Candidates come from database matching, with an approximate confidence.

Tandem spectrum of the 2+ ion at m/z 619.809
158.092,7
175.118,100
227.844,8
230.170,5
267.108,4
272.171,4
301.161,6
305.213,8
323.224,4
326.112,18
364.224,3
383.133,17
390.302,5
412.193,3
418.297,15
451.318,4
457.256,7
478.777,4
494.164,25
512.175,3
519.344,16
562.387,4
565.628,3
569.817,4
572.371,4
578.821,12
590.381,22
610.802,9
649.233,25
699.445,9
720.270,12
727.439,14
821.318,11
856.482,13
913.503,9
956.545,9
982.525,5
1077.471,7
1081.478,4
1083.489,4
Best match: (tmtpro)-LTAHEGC(triox)R
Confidence: fairly high
Modifications: a TMTpro tag on the N-terminus and trioxidation on C7; Molecular formula: C43[13C]7H84N14[15N]2O18S; Calculated monoisotopic mass: 1237.6046 Da; Cleavages seen: 7 of 7; Protein's organism: Homo sapiens; Order taken from the database: none
Identified fragments:
ion	m/z
y1	175.118
y4-18	494.164
y5	649.233
b3	590.381
y2	326.112
y3	383.133
b2	519.344
b1	418.297
b4	727.439
b5	856.482
y6	720.270
y7	821.318
b6	913.503
p-18(2+)	610.802
a4	699.445
whole tag	305.213
b6(2+)	457.256
y1-17	158.092
a1	390.302
a3	562.387
b3-18	572.371
HE internal	267.108
y4	512.175
b4(2+)	364.224

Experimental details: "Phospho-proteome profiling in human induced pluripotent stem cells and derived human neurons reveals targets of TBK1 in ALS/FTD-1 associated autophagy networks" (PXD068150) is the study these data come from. The material is from Homo sapiens. Sample details: method: TMTpro 18-plex, Orbitrap HCD MS2. Proteins were proteolysed with trypsin. Note that fragmentation was by HCD.